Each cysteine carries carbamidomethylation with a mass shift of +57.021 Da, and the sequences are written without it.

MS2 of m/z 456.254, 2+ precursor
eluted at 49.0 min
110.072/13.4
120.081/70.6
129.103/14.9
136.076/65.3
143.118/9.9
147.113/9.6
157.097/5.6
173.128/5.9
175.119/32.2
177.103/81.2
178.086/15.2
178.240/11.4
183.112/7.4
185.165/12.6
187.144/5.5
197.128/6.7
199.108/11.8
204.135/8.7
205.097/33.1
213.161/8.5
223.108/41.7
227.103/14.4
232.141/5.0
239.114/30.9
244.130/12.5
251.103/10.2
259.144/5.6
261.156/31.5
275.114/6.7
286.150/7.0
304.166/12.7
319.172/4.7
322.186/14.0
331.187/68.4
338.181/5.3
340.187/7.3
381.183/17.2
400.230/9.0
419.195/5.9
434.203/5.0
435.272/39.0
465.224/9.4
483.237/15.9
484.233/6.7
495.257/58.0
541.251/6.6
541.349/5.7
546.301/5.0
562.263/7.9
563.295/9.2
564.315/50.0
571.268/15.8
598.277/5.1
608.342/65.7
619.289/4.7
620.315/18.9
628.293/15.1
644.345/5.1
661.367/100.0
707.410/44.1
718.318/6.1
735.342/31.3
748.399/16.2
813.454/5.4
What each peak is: 177.103 = a2; 120.081 = Imm-F; 608.342 = y6; 136.076 = Imm-Y; 495.257 = y5; 707.410 = y7; 205.097 = b2; 261.156 = y3; 129.103 = y1-H2O; 304.166 = b3; 244.130 = y3-NH3; 147.113 = y1; 204.135 = y2
Ranking:
* GFVLYAGGK (99%)
Mods: none
Theoretical neutral mass: 910.4913 Da
Cleavages seen: 6 of 8
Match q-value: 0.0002
Neutral mass: 910.493 Da
Residues whose order the peaks leave open: G1-F2, Y5-A6
Likely also present: YSPELFR, charge 2, m/z 456.24; its peaks: 175.119 = y1; 251.103 = b2; 322.186 = y2; 435.272 = y3; 564.315 = y4; 661.367 = y5; 748.399 = y6

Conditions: Taxonomy: Moorella thermoacetica ATCC 39073. Recorded for this sample: strain: ATCC 39073. enzyme=trypsin. Instrument: Orbitrap Fusion Lumos (fragmentation by HCD).